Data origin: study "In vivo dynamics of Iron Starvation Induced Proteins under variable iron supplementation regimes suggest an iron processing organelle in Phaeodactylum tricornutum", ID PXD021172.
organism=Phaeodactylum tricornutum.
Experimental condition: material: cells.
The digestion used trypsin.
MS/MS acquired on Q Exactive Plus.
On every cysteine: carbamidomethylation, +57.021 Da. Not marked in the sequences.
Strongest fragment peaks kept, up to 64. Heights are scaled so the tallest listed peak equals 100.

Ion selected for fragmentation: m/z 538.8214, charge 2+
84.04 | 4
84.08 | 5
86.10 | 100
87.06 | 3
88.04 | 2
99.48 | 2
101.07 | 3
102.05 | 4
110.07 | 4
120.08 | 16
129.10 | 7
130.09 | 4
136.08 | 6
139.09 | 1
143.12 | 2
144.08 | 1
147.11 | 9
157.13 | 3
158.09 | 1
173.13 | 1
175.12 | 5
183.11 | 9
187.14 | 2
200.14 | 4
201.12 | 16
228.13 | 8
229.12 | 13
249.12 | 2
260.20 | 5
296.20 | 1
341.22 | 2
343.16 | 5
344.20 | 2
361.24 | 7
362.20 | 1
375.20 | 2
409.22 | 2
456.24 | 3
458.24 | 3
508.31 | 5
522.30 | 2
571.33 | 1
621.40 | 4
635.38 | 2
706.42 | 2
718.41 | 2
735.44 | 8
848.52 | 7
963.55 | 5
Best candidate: LDINLFTIK, probability 99%
Formula: C51H85N11O14
Bond coverage: 8 of 8
Observed mass: 1075.628 Da
Order not fixed by the main ion series: none
Assignments: 84.08 Imm-K-NH3; 86.10 Imm-L/I; 87.06 Imm-N; 88.04 Imm-D; 120.08 Imm-F; 129.10 y1-H2O; 130.09 y1-NH3; 147.11 y1; 200.14 IN-CO internal; 201.12 a2; 228.13 IN internal; 229.12 b2; 249.12 FT internal; 260.20 y2; 341.22 INL internal; 343.16 DIN internal; 344.20 LFT-H2O internal; 361.24 y3; 362.20 LFT internal; 375.20 NLF internal; 456.24 b4; 508.31 y4; 621.40 y5; 718.41 y6-NH3; 735.44 y6; 848.52 y7; 963.55 y8